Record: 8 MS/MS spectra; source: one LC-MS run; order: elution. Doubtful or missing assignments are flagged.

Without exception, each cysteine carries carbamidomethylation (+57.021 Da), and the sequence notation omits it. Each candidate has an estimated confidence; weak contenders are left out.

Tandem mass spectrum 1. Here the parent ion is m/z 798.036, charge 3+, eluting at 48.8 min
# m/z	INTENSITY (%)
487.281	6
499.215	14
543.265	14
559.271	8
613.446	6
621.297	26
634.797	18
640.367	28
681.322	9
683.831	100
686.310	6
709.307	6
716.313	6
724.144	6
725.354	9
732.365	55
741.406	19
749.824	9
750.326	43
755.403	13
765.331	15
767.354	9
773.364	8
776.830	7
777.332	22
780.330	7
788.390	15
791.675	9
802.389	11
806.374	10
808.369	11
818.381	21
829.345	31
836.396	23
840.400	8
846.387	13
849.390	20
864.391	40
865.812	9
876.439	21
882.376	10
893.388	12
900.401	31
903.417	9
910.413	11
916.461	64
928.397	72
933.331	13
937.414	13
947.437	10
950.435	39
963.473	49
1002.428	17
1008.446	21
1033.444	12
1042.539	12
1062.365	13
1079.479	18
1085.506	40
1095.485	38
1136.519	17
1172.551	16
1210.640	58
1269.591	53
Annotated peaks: 773.36 = y8+ | 1085.51 = y12+ | 543.27 = y12++ | 1172.55 = y13+ | 1269.59 = y14+ | 683.83 = y15++ | 732.37 = y16++ | 928.40 = b10+ | 900.40 = y10-NH3+ | 765.33 = b9-CH4SO+ | 864.39 = b10-CH4SO+
Possible sequences:
- HTGGM[+15.9949]SQGGVPPPSPASGGGGPVACR as its M+1 isotope (0.60)
- something unlisted (0.40)

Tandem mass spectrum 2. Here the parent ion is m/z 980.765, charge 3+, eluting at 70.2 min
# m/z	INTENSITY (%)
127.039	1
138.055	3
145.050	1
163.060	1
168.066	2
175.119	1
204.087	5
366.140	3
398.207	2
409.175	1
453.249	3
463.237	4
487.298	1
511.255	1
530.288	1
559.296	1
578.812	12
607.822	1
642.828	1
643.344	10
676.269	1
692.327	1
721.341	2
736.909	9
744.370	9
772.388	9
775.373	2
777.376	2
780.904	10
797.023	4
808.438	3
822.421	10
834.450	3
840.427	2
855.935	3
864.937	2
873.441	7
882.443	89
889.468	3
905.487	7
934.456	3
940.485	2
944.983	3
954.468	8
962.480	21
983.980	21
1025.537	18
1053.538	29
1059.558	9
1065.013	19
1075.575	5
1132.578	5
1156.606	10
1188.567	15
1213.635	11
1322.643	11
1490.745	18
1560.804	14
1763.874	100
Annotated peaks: 808.44 = y10+ | 905.49 = y11+ | 453.25 = y11++ | 1059.56 = y13+ | 530.29 = y13++ | 1156.61 = y14+ | 578.81 = y14++ | 1213.64 = y15+
Possible sequences:
- CPAFPN[+0.9840]SCTCTQDSVGPPGPPGPAGGPGAK as its M+1 isotope (0.40)
- CPAFPNSCTCTQ[+0.9840]DSVGPPGPPGPAGGPGAK as its M+1 isotope (0.10)
- CPAFPNSCTCTQDSVGPPGPPGPAGGPGAK as its M+2 isotope (0.05)
- something unlisted (0.45)
The 1 Da shift has two readings: isotope or deamidation.

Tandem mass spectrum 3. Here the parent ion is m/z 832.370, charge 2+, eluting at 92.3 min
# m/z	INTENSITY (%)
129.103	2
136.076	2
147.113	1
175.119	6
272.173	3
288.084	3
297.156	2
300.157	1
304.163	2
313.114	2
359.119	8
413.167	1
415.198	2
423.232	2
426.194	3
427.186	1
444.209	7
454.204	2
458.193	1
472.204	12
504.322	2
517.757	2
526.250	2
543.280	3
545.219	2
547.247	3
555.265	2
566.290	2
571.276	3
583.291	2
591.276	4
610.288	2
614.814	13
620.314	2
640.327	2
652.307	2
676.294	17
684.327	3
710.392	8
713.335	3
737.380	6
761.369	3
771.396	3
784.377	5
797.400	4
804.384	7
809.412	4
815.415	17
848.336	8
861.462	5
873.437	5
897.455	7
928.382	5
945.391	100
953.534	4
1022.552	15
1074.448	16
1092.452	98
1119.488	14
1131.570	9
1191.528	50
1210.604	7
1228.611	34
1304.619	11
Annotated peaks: 175.12 = y1+ | 547.25 = y5+ | 676.29 = y6+ | 848.34 = y8+ | 945.39 = y9+ | 1092.45 = y10+ | 1191.53 = y11+ | 1304.62 = y12+ | 288.08 = b3+ | 359.12 = b4+ | 472.20 = b5+ | 571.28 = b6+ | 928.38 = y9-NH3+ | 1074.45 = y10-H2O+ | 444.21 = a5+ | 543.28 = a6+ | 300.16 = internal DAL
Possible sequences:
- N[+0.9840]GDALVFPGDEGEEGR as its M+1 isotope (0.90)
Modified residues: deamidation on N1
Matched intensity: 61%

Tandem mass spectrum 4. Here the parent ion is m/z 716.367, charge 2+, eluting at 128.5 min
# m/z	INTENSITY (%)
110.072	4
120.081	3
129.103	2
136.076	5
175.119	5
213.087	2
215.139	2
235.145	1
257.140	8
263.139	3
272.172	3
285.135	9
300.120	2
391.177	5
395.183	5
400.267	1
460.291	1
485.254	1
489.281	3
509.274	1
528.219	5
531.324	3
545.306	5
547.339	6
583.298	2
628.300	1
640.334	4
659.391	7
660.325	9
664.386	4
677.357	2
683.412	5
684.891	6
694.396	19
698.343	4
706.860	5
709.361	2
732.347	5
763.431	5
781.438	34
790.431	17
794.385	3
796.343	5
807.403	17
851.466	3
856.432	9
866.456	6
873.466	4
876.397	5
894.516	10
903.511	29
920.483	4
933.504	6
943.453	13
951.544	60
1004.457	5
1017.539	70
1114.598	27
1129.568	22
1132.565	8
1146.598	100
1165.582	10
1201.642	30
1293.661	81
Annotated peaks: 175.12 = y1+ | 460.29 = y4+ | 531.32 = y5+ | 659.39 = y6+ | 790.43 = y7+ | 903.51 = y8+ | 1146.60 = y10+ | 1293.66 = y11+ | 285.14 = b2+ | 528.22 = b4+ | 1129.57 = y10-NH3+ | 395.18 = b3-H2O+ | 257.14 = a2+ | 706.86 = precursor-H2O++ | 110.07 = H immonium | 120.08 = F immonium
Possible sequences:
- HFQDLMQAVVSR as its M+1 isotope (0.99)
Modified residues: none
Matched intensity: 41%
Another precursor seems to contribute: ETSYGLSFFKPR, 2+, precursor 716.37. Ions: 272.17 = y2+ | 400.27 = y3+ | 547.34 = y4+ | 781.44 = y6+ | 894.52 = y7+ | 951.54 = y8+ | 1201.64 = y10+

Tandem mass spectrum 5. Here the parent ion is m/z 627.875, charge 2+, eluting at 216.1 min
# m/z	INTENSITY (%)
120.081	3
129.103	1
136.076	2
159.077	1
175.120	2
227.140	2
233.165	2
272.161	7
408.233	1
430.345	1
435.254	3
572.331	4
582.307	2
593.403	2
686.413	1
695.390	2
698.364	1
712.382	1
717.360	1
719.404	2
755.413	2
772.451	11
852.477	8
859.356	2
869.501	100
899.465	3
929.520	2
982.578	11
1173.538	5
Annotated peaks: 175.12 = y1+ | 572.33 = y4+ | 772.45 = y6+ | 869.50 = y7+ | 435.25 = y7++ | 982.58 = y8+ | 159.08 = b2+ | 272.16 = b3+ | 408.23 = y3-NH3+ | 852.48 = y7-NH3+ | 582.31 = internal PSLFH | 695.39 = internal PSLFHL | 120.08 = F immonium
Possible sequences:
- SALLPSLFHLR as its M+1 isotope (0.99)
Modified residues: none
Matched intensity: 84%

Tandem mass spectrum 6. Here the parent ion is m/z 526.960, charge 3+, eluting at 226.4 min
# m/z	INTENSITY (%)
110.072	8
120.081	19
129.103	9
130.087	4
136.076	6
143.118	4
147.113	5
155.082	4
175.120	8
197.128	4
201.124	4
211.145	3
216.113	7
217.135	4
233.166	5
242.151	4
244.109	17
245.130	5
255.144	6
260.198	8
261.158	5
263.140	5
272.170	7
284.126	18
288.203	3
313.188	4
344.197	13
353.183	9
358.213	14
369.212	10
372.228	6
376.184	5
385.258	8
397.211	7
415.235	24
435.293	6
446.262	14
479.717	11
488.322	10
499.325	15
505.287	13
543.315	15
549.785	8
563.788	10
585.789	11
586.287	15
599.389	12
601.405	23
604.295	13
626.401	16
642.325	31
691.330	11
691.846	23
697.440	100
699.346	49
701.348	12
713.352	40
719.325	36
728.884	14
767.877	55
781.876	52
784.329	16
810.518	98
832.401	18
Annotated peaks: 147.11 = y1+ | 261.16 = y2+ | 376.18 = y3+ | 604.30 = y5+ | 719.33 = y6+ | 832.40 = y7+ | 599.39 = b5+ | 129.10 = y1-H2O+ | 130.09 = y1-NH3+ | 244.11 = y4-H2O++ | 586.29 = y5-H2O+ | 435.29 = b4-NH3+ | 120.08 = F immonium
Possible sequences:
- KLPLFFIDVEDNK as its M+1 isotope (0.99)
Modified residues: none
Matched intensity: 16%

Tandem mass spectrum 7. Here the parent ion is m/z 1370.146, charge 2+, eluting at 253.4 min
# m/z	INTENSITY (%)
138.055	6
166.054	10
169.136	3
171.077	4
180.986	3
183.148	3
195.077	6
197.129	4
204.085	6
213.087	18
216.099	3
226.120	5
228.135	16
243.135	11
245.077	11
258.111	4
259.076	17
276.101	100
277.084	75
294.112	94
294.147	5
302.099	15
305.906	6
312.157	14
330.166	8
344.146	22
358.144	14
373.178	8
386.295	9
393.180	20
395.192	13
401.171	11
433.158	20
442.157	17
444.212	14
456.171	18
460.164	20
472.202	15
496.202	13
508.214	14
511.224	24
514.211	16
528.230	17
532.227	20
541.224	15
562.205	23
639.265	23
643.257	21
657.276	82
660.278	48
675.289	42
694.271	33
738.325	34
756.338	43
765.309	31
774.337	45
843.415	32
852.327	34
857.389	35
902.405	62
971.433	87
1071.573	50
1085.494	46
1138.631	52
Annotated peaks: 166.05 = y1+ | 294.11 = y2+ | 393.18 = y3+ | 508.21 = y4+ | 694.27 = y6+ | 765.31 = y7+ | 852.33 = y8+ | 243.14 = b2+ | 330.17 = b3+ | 675.29 = b6+ | 774.34 = b7+ | 902.41 = b8+ | 276.10 = y2-H2O+ | 277.08 = y2-NH3+ | 444.21 = y4-CH4SO+ | 312.16 = b3-H2O+ | 528.23 = b5-H2O+ | 657.28 = b6-H2O+ | 756.34 = b7-H2O+ | 971.43 = b9-H2O+ | 1085.49 = b10-NH3+ | 216.10 = internal QS | 228.14 = internal VQ | 245.08 = internal DE | 302.10 = internal GED | 344.15 = internal DEV | 433.16 = internal STDE | 472.20 = internal DEVQ
Possible sequences:
- ELSTDEVQSLLDKLNAESAGEDVQM[+15.9949] as its M+2 isotope (0.90)
- ELSTDEVQSLLDKLN[+0.9840]AESAGEDVQM[+15.9949] as its M+1 isotope (0.05)
The 1 Da shift has two readings: isotope or deamidation.
Modified residues: oxidation on M25
Matched intensity: 62%

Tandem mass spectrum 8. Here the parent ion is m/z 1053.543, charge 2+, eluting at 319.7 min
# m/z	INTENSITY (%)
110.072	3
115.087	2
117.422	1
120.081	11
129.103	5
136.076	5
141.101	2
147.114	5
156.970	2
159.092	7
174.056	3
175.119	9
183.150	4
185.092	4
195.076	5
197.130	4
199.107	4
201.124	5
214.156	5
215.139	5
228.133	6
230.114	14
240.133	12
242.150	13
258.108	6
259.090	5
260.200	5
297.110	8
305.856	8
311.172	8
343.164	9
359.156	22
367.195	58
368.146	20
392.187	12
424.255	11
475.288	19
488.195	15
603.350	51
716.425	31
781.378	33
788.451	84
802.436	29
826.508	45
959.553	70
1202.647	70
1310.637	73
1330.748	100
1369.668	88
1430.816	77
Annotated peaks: 147.11 = y1+ | 260.20 = y2+ | 475.29 = y5+ | 603.35 = y6+ | 716.43 = y7+ | 959.55 = y10+ | 1330.75 = y13+ | 230.11 = b2+ | 359.16 = b3+ | 488.20 = b4+ | 129.10 = y1-H2O+ | 242.15 = internal GAL | 159.09 = W immonium
Possible sequences:
- TQEEWVEELTAALQSGALK as its M+3 isotope (0.99)
Modified residues: none
Matched intensity: 33%

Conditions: The study's record names Homo sapiens and Toxoplasma gondii RH. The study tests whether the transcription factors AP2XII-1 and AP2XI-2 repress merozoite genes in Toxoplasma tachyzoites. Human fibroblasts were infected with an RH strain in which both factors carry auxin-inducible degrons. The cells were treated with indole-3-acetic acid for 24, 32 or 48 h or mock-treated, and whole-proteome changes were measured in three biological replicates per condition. Sample conditions: strain: RH AP2XII-1 mAID / AP2XI-2 mAID; material: infected human foreskin fibroblast cells; genotype: AP2XII-1 and AP2XI-2 conditional double knockdown (auxin-inducible degron); treatment: indole-3-acetic acid (AP2 depletion); time: 48 h; medium: DMEM with 10% fetal bovine serum. Cleaved with trypsin. Instrument: Q Exactive HF.